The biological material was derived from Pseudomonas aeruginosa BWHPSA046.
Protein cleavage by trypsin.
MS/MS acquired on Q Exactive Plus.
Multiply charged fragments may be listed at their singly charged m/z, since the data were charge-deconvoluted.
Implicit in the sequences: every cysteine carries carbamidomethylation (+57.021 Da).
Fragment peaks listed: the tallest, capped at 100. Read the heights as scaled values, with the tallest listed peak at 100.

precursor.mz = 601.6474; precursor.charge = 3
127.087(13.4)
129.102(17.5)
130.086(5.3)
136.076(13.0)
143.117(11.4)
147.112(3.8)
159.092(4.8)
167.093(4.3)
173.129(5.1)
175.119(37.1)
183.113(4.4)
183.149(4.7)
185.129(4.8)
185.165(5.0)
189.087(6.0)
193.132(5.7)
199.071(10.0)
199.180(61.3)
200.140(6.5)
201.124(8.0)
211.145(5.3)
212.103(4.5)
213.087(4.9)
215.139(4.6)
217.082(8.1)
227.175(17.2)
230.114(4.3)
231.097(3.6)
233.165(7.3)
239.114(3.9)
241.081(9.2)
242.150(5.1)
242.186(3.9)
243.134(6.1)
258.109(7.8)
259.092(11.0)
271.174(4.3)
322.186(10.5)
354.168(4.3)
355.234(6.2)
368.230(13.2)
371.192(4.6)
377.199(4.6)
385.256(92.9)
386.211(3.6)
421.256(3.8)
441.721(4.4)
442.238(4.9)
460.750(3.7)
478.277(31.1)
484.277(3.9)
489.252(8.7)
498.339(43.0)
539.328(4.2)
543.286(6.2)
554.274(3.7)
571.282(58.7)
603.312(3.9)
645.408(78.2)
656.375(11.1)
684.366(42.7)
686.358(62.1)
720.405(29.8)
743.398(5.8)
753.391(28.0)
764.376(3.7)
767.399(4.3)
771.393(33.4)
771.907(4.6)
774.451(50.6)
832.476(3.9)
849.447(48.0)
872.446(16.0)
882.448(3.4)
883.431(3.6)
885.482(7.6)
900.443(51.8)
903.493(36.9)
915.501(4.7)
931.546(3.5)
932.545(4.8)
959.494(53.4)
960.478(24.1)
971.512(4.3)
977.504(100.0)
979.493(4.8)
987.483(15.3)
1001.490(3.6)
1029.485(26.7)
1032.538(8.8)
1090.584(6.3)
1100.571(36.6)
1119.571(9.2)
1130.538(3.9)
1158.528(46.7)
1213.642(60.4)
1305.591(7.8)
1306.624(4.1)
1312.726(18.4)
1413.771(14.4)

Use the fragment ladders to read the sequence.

Precursor m/z 601.6474, charge 3+, neutral mass 1801.920 Da.

y ions: C-terminus first, starting mass water plus a proton (19.018):
y1 175.119: +156.101 = R
y3 385.256: +210.137 = maybe L/I + P; order not shown
y4 498.339: +113.083 = L/I
y5 645.408: +147.069 = F
y6 774.451: +129.043 = E
y7 903.493: +129.042 = E
y8 1032.538: +129.045 = E
y9 1119.571: +87.033 = S
Delta mass, final y ion to intact peptide (MH+): 683.36 = an open gap

Here is the b series, read from the N-terminus and starting from a proton (1.007):
b(n) 442.238: +441.231 = an open gap
b(n) 571.282: +129.044 = E
b(n) 684.366: +113.084 = L/I
b(n) 771.393: +87.027 = S
b(n) 900.443: +129.050 = E
b(n) 1029.485: +129.042 = E
b(n) 1158.528: +129.043 = E
b(n) 1305.591: +147.063 = F

Partial sequence: [441.231]ELSEEEFL[210.137]R. Read L as L or I.

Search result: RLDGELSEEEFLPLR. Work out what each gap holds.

RLDG accounts for the 441.231 gap (calc. 441.234).
PL accounts for the 210.137 gap (calc. 210.137).
The peptide's calculated mass is 1801.921 Da.

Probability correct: 99%
Ions assigned: b2-NH3^2 (127.087), internal-LS-CO (173.129), y1 (175.119), internal-LS-H2O (183.113), internal-LP-CO (183.149), internal-SE-CO (189.087), y3^2 (193.132), internal-SE-H2O (199.071), internal-LS (201.124), internal-LP (211.145), internal-EL-CO (215.139), internal-SE (217.082), internal-EE-CO (231.097), internal-EE-H2O (241.081), internal-EL (243.134), internal-EE (259.092), y2-NH3 (271.174), y3-NH3 (368.230), b7-H2O^2 (377.199), y3 (385.256), b8-H2O^2 (441.721), b4 (442.238), y4 (498.339), a5 (543.286), b5 (571.282), y5 (645.408), a6 (656.375), b6 (684.366), b7-H2O (753.391), b7 (771.393), y6 (774.451), a8 (872.446), y7-H2O (885.482), b8 (900.443), y7 (903.493), a9 (1001.490), b9 (1029.485), y8 (1032.538), y9 (1119.571), a10 (1130.538), b10 (1158.528), b11 (1305.591)